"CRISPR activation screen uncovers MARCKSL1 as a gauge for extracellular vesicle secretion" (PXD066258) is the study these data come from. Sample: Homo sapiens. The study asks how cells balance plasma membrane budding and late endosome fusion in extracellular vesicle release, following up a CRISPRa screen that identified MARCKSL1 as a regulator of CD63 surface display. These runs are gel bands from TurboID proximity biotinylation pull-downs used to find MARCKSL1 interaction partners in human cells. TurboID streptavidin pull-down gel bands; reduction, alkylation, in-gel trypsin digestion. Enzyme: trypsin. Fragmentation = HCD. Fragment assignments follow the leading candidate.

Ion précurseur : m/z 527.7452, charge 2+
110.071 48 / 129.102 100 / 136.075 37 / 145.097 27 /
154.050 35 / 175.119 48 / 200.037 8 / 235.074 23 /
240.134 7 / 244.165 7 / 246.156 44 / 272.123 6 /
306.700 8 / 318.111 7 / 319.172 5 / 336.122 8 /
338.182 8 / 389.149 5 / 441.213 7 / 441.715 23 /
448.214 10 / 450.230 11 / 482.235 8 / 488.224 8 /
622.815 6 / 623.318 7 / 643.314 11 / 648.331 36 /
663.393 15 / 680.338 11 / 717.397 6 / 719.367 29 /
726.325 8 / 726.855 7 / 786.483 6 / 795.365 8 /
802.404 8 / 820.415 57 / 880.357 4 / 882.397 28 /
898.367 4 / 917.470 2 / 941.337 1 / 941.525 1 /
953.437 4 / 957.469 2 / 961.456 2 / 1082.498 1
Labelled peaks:
175.119 → y1
235.074 → b2
246.156 → y2
272.123 → b3-64
318.111 → b3-18
336.122 → b3
389.149 → b4-18
448.214 → y4
648.331 → y6
719.367 → y7
802.404 → y8-18
820.415 → y8
ID: SM(ox)TASLSDAR, 99%
Mods: oxidation on M2
Share of listed intensity explained: 37%
Bond coverage: 6 of 9
From protein: Protein transport protein Sec24A (SEC24A, O95486)
Organism: Homo sapiens
Neutral mass: 1053.476 Da
Residues whose order the peaks leave open: S1-M2, S5-L6, S7-D8